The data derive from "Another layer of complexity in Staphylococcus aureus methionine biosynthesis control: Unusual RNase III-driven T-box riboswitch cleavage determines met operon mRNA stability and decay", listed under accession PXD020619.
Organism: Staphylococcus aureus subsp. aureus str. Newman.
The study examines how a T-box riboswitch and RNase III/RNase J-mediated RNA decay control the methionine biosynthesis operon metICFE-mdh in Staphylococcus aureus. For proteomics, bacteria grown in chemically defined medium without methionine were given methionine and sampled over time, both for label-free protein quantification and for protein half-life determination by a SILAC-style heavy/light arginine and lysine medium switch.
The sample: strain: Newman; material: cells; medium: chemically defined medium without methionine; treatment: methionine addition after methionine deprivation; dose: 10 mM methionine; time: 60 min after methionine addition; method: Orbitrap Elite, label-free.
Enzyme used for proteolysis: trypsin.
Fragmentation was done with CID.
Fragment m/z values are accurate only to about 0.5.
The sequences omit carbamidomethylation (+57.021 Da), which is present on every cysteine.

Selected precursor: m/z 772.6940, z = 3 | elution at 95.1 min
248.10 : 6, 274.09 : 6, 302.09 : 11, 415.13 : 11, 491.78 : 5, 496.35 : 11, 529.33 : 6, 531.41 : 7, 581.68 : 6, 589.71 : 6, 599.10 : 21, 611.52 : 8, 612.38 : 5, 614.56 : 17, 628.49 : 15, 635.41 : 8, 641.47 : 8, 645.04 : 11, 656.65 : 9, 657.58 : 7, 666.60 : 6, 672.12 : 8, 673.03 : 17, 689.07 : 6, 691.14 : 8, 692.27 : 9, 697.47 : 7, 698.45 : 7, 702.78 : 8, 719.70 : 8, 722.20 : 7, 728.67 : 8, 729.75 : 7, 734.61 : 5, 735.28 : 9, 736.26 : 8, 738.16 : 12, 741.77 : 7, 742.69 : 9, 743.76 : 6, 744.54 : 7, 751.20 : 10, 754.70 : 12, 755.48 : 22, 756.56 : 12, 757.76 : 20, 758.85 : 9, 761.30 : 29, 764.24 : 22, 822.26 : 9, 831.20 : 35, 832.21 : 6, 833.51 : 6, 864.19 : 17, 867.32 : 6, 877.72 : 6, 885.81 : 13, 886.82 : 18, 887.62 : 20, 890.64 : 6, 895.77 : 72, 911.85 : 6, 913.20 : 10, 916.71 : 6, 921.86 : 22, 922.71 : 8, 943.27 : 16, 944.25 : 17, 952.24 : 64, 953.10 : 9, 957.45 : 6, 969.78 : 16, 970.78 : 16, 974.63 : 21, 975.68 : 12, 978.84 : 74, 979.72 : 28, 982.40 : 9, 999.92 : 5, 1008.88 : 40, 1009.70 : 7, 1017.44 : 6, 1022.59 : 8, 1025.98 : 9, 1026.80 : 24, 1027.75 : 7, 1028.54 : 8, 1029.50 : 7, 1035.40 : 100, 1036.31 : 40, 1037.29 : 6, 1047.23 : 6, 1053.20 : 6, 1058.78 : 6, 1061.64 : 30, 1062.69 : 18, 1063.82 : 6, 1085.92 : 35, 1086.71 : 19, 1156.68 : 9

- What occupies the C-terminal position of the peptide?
  Lysine (K).

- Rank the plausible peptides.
  SCLNDCYDKVSSIYDHLVK (99%)

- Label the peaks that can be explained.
  b2 248.10
y4 496.35
y9^2+ 531.41
y5 611.52
b10^2+ 628.49
y11^2+ 645.04
y12^2+ 702.78
y14^2+ 864.19
y7 887.62
y15^2+ 921.86
y8 974.63
y8 iso1 975.68
y16^2+ 978.84
b8 1028.54
y17^2+ 1035.40
y9 1061.64
y9 iso1 1062.69
b18^2+ 1085.92
b9 1156.68

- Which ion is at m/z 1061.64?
  The signal at m/z 1061.64 is annotated y9: the last 9 residues (SSIYDHLVK), charge 1+.

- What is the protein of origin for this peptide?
  6-phosphogluconate dehydrogenase, decarboxylating (NWMN_2201, A0A0H3KID5), residues 167 to 185.

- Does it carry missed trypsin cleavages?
  Cleavage did not occur after K9; the total is 1.

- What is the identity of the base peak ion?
  m/z 1035.40: y17^2+, the last 17 residues (LNDCYDKVSSIYDHLVK), charge 2+.